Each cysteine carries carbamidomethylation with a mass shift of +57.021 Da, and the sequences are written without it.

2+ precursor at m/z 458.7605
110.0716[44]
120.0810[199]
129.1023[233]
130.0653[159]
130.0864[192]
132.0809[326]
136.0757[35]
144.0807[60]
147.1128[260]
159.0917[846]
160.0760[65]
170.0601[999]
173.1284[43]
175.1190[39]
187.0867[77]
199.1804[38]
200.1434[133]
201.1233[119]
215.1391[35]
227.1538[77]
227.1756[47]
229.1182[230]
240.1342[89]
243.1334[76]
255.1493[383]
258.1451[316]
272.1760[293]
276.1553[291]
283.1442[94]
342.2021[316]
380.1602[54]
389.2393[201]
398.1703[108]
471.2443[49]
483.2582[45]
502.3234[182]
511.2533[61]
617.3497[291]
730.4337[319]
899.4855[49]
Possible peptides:
#1 WLDLLEK 50%
#2 WLDILEK 50%
These differ only by I and L, which have the same mass.
Marked peaks for the first candidate: 129.1023 is y1-H2O, 130.0864 is y1-NH3, 147.1128 is y1, 159.0917 is immonium W, 199.1804 is int. LL-CO, 201.1233 is int. LD-CO, 215.1391 is int. LE-CO, 227.1756 is int. LL, 229.1182 is int. LD, 243.1334 is int. LE, 258.1451 is y2-H2O, 272.1760 is a2, 276.1553 is y2, 342.2021 is int. LDL, 389.2393 is y3, 471.2443 is int. DLLE, 502.3234 is y4, 617.3497 is y5, 730.4337 is y6

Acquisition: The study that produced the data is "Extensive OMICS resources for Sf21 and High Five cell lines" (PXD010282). Organisms in this study: Spodoptera frugiperda and Trichoplusia ni. The digesting enzyme was trypsin. Multiply charged fragments may be listed at their singly charged m/z, since the data were charge-deconvoluted.